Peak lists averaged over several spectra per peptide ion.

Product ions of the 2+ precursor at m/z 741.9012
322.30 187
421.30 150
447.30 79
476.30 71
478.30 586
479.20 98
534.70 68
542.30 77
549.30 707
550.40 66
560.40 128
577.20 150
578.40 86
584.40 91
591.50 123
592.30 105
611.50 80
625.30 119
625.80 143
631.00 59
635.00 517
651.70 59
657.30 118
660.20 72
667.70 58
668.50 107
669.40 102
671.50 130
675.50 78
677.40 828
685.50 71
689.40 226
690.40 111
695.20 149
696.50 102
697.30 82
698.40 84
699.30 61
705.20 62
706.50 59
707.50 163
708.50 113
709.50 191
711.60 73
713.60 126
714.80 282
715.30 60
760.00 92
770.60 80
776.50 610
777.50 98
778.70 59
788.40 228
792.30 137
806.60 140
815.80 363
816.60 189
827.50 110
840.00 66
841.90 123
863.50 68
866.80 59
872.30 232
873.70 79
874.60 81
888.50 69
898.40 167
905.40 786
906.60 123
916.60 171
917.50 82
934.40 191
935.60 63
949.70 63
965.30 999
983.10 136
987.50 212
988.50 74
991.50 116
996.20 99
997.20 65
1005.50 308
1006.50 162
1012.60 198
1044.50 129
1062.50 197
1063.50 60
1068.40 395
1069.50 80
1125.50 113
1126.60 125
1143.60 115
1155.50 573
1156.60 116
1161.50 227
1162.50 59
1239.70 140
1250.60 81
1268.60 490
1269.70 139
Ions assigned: 421.30 y3 | 478.30 y4 | 479.20 y4 isotope | 534.70 y9++ | 549.30 y5 | 635.00 y11++ | 677.40 y6 | 689.40 b6-H2O | 690.40 b6-H2O isotope | 776.50 y7 | 777.50 y7 isotope | 788.40 b7-H2O | 888.50 y8-NH3 | 905.40 y8 | 906.60 y8 isotope | 934.40 b8 | 935.60 b8 isotope | 987.50 b9-H2O | 1005.50 b9 | 1006.50 b9 isotope | 1044.50 b10-H2O | 1062.50 b10 | 1063.50 b10 isotope | 1068.40 y9 | 1069.50 y9 isotope | 1143.60 b11-H2O | 1155.50 y10 | 1156.60 y10 isotope | 1161.50 b11 | 1162.50 b11 isotope | 1250.60 y11-H2O | 1268.60 y11 | 1269.70 y11 isotope
Interpretation: TILSYEVQAGVFR
Confidence in the match: 0.99
Other possibilities: none
Modified residues: none | Formula: C68H107N17O20 | Monoisotopic mass: 1481.7878 Da | Intensity explained: 51% | From protein: Curli production assembly/transport component CsgG (csgG, P0AEA2) | Residues whose order the peaks leave open: T1-I2, F12-R13

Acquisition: The sample was obtained from Escherichia coli. Fragmentation used: CID. MS2 resolution: low (0.5 m/z tolerance).